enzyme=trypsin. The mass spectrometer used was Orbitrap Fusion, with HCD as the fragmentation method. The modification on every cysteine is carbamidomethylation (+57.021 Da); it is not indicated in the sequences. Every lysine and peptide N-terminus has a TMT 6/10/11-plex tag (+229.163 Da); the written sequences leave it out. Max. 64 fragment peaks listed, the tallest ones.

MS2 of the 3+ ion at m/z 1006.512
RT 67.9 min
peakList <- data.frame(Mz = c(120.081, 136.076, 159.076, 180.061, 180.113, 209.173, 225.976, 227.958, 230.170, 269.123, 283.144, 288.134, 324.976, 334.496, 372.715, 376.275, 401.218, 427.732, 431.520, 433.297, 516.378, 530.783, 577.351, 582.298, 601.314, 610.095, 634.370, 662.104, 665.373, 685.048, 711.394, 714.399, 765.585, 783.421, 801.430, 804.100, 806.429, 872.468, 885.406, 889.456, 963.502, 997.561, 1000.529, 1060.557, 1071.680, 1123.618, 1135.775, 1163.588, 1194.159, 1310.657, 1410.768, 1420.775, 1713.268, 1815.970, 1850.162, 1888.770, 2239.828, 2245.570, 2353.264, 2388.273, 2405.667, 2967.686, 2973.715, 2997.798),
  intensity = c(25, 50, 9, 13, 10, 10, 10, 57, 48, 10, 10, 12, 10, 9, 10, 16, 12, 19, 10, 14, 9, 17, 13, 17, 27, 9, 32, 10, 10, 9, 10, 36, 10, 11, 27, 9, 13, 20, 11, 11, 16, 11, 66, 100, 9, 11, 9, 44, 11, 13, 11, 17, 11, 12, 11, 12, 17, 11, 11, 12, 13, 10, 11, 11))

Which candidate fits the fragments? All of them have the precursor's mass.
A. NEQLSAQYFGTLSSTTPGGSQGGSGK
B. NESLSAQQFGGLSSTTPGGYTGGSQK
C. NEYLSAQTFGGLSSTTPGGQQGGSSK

The answer is A.

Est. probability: 99%
Matched peaks: 1060.557: y10 | 1000.529: b7 | 136.076: imm Y | 230.170: cleaved tag | 1163.588: b8 | 714.399: b4 | 634.370: y5 | 801.430: b5 | 601.314: b3 | 120.081: imm F | 872.468: b6 | 530.783: y10^2 | 376.275: y1 | 963.502: y9 | 433.297: y2 | 577.351: y4 | 1310.657: b9 | 783.421: b5-18 | 889.456: y8-17 | 372.715: y6-18^2 | 159.076: SA internal